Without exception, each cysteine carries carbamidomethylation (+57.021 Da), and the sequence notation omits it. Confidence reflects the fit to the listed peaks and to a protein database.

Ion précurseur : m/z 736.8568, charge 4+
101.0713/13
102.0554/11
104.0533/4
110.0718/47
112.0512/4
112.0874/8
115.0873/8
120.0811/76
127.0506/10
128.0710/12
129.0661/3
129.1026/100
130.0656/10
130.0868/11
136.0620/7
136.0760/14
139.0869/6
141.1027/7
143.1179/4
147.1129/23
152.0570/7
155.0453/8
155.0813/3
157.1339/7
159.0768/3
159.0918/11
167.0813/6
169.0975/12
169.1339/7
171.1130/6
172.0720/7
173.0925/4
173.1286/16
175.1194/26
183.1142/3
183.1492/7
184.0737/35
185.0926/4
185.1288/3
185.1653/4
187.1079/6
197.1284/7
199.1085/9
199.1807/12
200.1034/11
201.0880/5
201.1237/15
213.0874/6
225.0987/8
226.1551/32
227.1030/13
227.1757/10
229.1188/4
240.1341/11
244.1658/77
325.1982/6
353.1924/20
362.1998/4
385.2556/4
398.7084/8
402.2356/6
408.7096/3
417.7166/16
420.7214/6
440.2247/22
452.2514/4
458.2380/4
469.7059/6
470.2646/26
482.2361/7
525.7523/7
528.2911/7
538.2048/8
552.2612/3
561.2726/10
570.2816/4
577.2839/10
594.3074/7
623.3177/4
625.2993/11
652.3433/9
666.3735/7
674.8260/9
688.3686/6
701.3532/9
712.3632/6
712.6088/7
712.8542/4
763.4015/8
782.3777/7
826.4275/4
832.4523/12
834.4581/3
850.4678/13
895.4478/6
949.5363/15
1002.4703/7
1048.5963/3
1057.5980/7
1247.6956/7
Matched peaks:
y1 +K 147.1129
y2 +P 244.1658
y3 2+ +E 187.1079
y4 +P 470.2646
y8 850.4678
b4 538.2048
y1-H2O 129.1026
y1-NH3 130.0868
y2-H2O 226.1551
y4-H2O 452.2514
y8-H2O 832.4523
y10-H2O 1057.5980
b2-NH3 2+ 120.0811
b3-H3PO4 325.1982
b4-H3PO4 440.2247
b5-H3PO4 577.2839
b6-H3PO4 2+ 353.1924
b7-H3PO4 2+ 417.7166
b8-H3PO4 2+ 482.2361
b9-H3PO4 2+ 525.7523
b10-H3PO4 2+ 561.2726
b11-H3PO4 2+ 625.2993
prec-H3PO4 4+ 712.3632
imm Q 101.0713
imm E 102.0554
imm H 110.0718
imm R-NH3 112.0874
prec-H3PO4 4+ M+1 712.6088
prec-H3PO4 4+ M+2 712.8542
Call: RVS[+79.9663]DHKEESAQVS[+79.9663]QKPKPSPVPEPK
Confidence: moderate
Runners-up: RVS[+79.9663]DHKEESAQVSQKPKPS[+79.9663]PVPEPK (very weak)
The fragments leave the site open.
Neutral mass: 2943.398 Da

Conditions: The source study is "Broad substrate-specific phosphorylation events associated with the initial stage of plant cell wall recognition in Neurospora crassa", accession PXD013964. The sample material stems from Neurospora crassa. Sample details: strain: FGSC 2489; genotype: wild type; medium: Vogel's salts, pre-grown on 2% sucrose; treatment: D-galacturonic acid + L-rhamnose; dose: 1 mM each; time: 2 minute; extract: IMAC phosphopeptide enrichment. MS instrument: Q Exactive.